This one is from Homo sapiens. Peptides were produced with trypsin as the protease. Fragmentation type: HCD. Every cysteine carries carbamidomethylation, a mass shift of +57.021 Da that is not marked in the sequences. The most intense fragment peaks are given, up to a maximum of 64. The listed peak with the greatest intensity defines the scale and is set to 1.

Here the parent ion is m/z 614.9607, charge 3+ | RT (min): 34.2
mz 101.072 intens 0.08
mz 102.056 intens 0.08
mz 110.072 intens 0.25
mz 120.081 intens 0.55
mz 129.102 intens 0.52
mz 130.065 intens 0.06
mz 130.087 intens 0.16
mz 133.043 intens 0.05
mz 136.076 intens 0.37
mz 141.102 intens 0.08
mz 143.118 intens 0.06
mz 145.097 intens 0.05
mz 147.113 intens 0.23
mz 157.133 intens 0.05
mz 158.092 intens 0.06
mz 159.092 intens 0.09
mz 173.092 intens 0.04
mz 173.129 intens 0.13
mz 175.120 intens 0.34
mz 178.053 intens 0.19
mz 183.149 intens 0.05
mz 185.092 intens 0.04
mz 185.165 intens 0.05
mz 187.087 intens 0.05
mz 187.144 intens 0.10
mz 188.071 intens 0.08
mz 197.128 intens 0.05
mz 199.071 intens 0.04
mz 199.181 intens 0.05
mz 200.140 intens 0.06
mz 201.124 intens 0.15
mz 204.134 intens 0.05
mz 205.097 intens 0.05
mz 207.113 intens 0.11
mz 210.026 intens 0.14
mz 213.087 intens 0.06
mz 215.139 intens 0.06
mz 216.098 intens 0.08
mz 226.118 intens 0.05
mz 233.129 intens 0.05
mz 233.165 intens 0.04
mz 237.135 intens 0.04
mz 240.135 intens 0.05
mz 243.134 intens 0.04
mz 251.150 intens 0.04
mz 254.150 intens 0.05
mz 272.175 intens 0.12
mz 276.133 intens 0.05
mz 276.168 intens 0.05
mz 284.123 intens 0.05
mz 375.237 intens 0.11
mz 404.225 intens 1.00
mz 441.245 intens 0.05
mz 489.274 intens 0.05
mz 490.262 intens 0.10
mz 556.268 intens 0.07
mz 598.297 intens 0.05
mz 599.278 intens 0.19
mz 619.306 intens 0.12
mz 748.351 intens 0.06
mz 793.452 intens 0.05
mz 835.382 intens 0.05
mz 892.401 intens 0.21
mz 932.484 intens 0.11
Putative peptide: KFPPYNGFGSEEDSLR
Probability correct: 99%
Could also be: -
Mods: none; Chemical formula: C83H119N21O27; Calculated mass: 1841.8584 Da; Precursor error: +1.0 ppm; Bond coverage: 8 of 15; Taxon: Homo sapiens; Observed mass: 1841.860 Da; Residues whose order the peaks leave open: K1-F2, P3-F8, S14-L15
Peaks accounted for: 102.056 -> E immonium, 120.081 -> F immonium, 136.076 -> Y immonium, 158.092 -> y1-NH3+, 175.120 -> y1+, 276.168 -> b2+, 375.237 -> y3+, 490.262 -> y4+, 619.306 -> y5+, 748.351 -> y6+, 835.382 -> y7+, 892.401 -> y8+